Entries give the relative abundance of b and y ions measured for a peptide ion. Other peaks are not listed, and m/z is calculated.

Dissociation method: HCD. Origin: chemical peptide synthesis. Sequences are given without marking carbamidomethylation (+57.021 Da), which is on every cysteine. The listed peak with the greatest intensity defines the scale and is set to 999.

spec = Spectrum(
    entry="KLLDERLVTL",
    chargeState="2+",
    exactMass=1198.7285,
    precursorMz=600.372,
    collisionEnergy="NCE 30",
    Mz=np.array([132.102, 233.150, 242.186, 332.218, 355.270, 378.224, 434.766, 470.297, 484.300, 534.824, 599.340, 601.403, 730.446, 755.441, 845.473, 868.525, 958.557, 967.594, 1068.641, 1071.641]),
    height=np.array([43, 203, 135, 6, 62, 22, 52, 260, 311, 257, 22, 62, 442, 23, 368, 33, 999, 147, 17, 589]),
    ann=["y1", "y2", "b2", "y3", "b3", "b6++", "b7++", "b4", "b8++", "b9++", "b5", "y5", "y6", "b6", "y7", "b7", "y8", "b8", "b9", "y9"]
)

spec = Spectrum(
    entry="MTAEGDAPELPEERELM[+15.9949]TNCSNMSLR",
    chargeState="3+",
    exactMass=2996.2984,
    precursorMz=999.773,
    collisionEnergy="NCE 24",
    Mz=np.array([175.119, 233.095, 304.133, 433.175, 490.197, 605.224, 676.261, 814.371, 867.381, 878.892, 902.356, 943.414, 981.424, 991.940, 1015.440, 1048.482, 1113.003, 1161.530, 1197.048, 1229.507, 1254.562, 1283.073, 1347.594, 1383.112, 1433.636]),
    height=np.array([14, 99, 62, 102, 22, 103, 141, 18, 9, 40, 15, 12, 13, 435, 37, 97, 39, 999, 259, 17, 99, 296, 123, 110, 22]),
    ann=["y1", "b2", "b3", "b4", "b5", "b6", "b7", "y13++", "y7", "y14++", "b9", "y15++", "y8", "y16++", "b10", "y17++", "y18++", "y19++", "y20++", "y10", "y21++", "y22++", "y23++", "y24++", "y25++"]
)

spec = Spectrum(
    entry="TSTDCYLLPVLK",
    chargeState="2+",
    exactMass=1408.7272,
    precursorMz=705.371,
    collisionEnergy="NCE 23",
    Mz=np.array([147.113, 189.087, 260.197, 290.135, 359.265, 405.162, 456.318, 503.294, 560.807, 565.192, 569.402, 611.331, 654.847, 682.486, 845.549, 954.424, 1005.580, 1120.607, 1221.655]),
    height=np.array([174, 227, 142, 19, 28, 138, 999, 102, 29, 53, 313, 313, 82, 262, 200, 143, 103, 181, 133]),
    ann=["y1", "b2", "y2", "b3", "y3", "b4", "y4", "y8++", "y9++", "b5", "y5", "y10++", "y11++", "y6", "y7", "b8", "y8", "y9", "y10"]
)

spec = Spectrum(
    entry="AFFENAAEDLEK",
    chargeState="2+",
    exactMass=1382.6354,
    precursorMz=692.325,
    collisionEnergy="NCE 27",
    Mz=np.array([147.113, 219.113, 276.155, 366.181, 388.195, 389.239, 445.217, 495.224, 504.266, 509.738, 583.272, 609.267, 633.309, 656.806, 680.304, 704.346, 751.341, 775.383, 880.384, 889.426, 995.411, 1018.469, 1108.495, 1165.537, 1237.537, 1312.606]),
    height=np.array([111, 795, 106, 268, 5, 115, 16, 95, 209, 17, 337, 47, 264, 59, 93, 748, 12, 469, 10, 999, 8, 699, 6, 771, 4, 11]),
    ann=["y1", "b2", "y2", "b3", "y7++", "y3", "y8++", "b4", "y4", "y9++", "y10++", "b5", "y5", "y11++", "b6", "y6", "b7", "y7", "b8", "y8", "b9", "y9", "b10", "y10", "b11", "y11"]
)

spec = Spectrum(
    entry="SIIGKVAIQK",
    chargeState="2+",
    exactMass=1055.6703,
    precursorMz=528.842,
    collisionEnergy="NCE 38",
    Mz=np.array([147.113, 201.123, 275.171, 314.207, 343.732, 371.229, 372.242, 388.255, 428.784, 459.293, 499.324, 558.361, 598.392, 669.429, 686.456, 743.477, 782.513, 856.561]),
    height=np.array([647, 999, 321, 69, 49, 68, 149, 340, 209, 463, 56, 317, 163, 251, 106, 933, 83, 654]),
    ann=["y1", "b2", "y2", "b3", "y6++", "b4", "y7++", "y3", "y8++", "y4", "b5", "y5", "b6", "b7", "y6", "y7", "b8", "y8"]
)

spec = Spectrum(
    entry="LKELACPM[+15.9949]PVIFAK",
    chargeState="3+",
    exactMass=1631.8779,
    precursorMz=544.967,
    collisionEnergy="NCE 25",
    Mz=np.array([147.113, 218.150, 239.655, 242.186, 278.179, 337.715, 358.194, 365.218, 371.229, 406.720, 411.233, 459.760, 478.302, 480.238, 484.313, 528.764, 539.775, 555.350, 575.293, 577.371, 578.299, 631.835, 634.841, 674.424, 696.357, 715.381, 760.404, 812.433, 821.459, 918.512, 959.469, 1078.542, 1149.579, 1155.590]),
    height=np.array([25, 27, 1, 89, 4, 122, 98, 69, 45, 139, 15, 880, 94, 164, 63, 2, 206, 116, 24, 27, 10, 8, 5, 999, 17, 306, 31, 5, 30, 188, 39, 8, 4, 2]),
    ann=["y1", "y2", "y4++", "b2", "b5++", "y6++", "b6++", "y3", "b3", "b7++", "y7++", "y8++", "y4", "b8++", "b4", "b9++", "y9++", "b5", "y10++", "y5", "b10++", "y11++", "b11++", "y6", "y12++", "b6", "y13++", "b7", "y7", "y8", "b8", "y9", "y10", "b10"]
)

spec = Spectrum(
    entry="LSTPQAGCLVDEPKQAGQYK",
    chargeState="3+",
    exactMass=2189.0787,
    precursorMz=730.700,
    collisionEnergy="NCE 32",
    Mz=np.array([147.113, 201.123, 310.176, 438.235, 460.253, 495.256, 524.775, 566.293, 582.288, 631.822, 688.364, 694.352, 768.380, 796.891, 832.409, 896.438, 919.500, 944.965, 995.489, 1048.542, 1163.569, 1262.638]),
    height=np.array([606, 617, 518, 137, 544, 291, 164, 565, 146, 221, 133, 463, 114, 626, 999, 230, 835, 625, 130, 208, 608, 198]),
    ann=["y1", "b2", "y2", "y3", "y8++", "y4", "y9++", "y5", "y10++", "y11++", "y12++", "y6", "y13++", "y14++", "y15++", "y16++", "y8", "y17++", "y18++", "y9", "y10", "y11"]
)

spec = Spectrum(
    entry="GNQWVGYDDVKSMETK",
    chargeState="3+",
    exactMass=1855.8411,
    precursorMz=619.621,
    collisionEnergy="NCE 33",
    Mz=np.array([147.113, 172.072, 248.160, 300.130, 362.189, 377.203, 411.723, 469.237, 486.210, 508.244, 526.750, 585.278, 595.276, 608.282, 636.792, 686.327, 723.371, 779.366, 822.439, 937.466, 1052.493, 1215.556, 1272.578, 1371.646]),
    height=np.array([163, 166, 333, 165, 50, 20, 92, 37, 61, 43, 92, 41, 244, 186, 999, 639, 200, 160, 316, 95, 138, 37, 201, 43]),
    ann=["y1", "b2", "y2", "b3", "y6++", "y3", "y7++", "y8++", "b4", "y4", "y9++", "b5", "y5", "y10++", "y11++", "y12++", "y6", "y13++", "y7", "y8", "y9", "y10", "y11", "y12"]
)

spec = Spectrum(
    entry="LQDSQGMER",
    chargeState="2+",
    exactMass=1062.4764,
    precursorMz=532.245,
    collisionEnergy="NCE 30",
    Mz=np.array([175.119, 242.150, 304.162, 310.645, 357.177, 435.202, 444.209, 475.703, 492.223, 620.282, 707.314, 822.341, 950.400]),
    height=np.array([55, 281, 41, 4, 57, 24, 8, 66, 178, 65, 255, 999, 108]),
    ann=["y1", "b2", "y2", "y5++", "b3", "y3", "b4", "y8++", "y4", "y5", "y6", "y7", "y8"]
)

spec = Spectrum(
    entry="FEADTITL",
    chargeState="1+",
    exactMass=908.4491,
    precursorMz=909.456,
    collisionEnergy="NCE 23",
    Mz=np.array([233.150, 277.118, 348.155, 447.281, 463.182, 562.308, 564.230, 633.345, 677.314, 778.362]),
    height=np.array([53, 70, 84, 54, 294, 24, 438, 51, 999, 367]),
    ann=["y2", "b2", "b3", "y4", "b4", "y5", "b5", "y6", "b6", "b7"]
)

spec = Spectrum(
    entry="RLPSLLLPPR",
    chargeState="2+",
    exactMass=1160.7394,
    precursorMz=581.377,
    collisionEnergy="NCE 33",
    Mz=np.array([175.119, 270.192, 272.172, 340.726, 369.224, 397.268, 446.784, 482.309, 567.361, 595.393, 680.445, 793.529, 795.509, 892.561, 987.635, 1005.646]),
    height=np.array([501, 157, 44, 69, 398, 48, 139, 77, 101, 106, 318, 999, 58, 915, 68, 592]),
    ann=["y1", "b2", "y2", "b6++", "y3", "b7++", "y8++", "y4", "b5", "y5", "b6", "b7", "y7", "y8", "b9", "y9"]
)

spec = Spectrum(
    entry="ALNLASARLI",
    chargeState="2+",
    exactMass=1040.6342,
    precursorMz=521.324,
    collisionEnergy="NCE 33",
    Mz=np.array([132.102, 185.128, 245.186, 299.171, 372.242, 399.235, 401.287, 412.255, 429.264, 472.324, 483.293, 559.356, 570.325, 630.393, 743.477, 797.463, 857.520, 910.547, 970.604]),
    height=np.array([15, 285, 17, 528, 4, 6, 36, 67, 6, 109, 18, 579, 4, 999, 271, 18, 374, 8, 4]),
    ann=["y1", "b2", "y2", "b3", "y7++", "b8++", "y3", "b4", "y8++", "y4", "b5", "y5", "b6", "y6", "y7", "b8", "y8", "b9", "y9"]
)

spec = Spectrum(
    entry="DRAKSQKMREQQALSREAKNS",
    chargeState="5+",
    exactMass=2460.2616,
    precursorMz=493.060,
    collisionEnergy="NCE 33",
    Mz=np.array([106.050, 220.093, 272.135, 279.653, 343.172, 343.683, 407.730, 410.884, 419.225, 452.746, 453.570, 471.267, 473.250, 488.265, 496.256, 519.935, 549.946, 551.301, 552.294, 557.630, 558.299, 592.644, 664.341, 686.358, 705.368, 743.881, 748.066, 779.399]),
    height=np.array([999, 221, 241, 161, 252, 84, 196, 134, 105, 118, 155, 716, 112, 381, 511, 718, 586, 552, 363, 221, 311, 489, 161, 221, 250, 142, 656, 243]),
    ann=["y1", "y2", "b2", "b5++", "b3", "b6++", "b7++", "b10+++", "y4", "y8++", "b11+++", "b4", "b8++", "y9++", "b12+++", "b13+++", "y14+++", "b9++", "y10++", "b14+++", "b5", "y15+++", "y17+++", "b6", "b18+++", "b12++", "b19+++", "b13++"]
)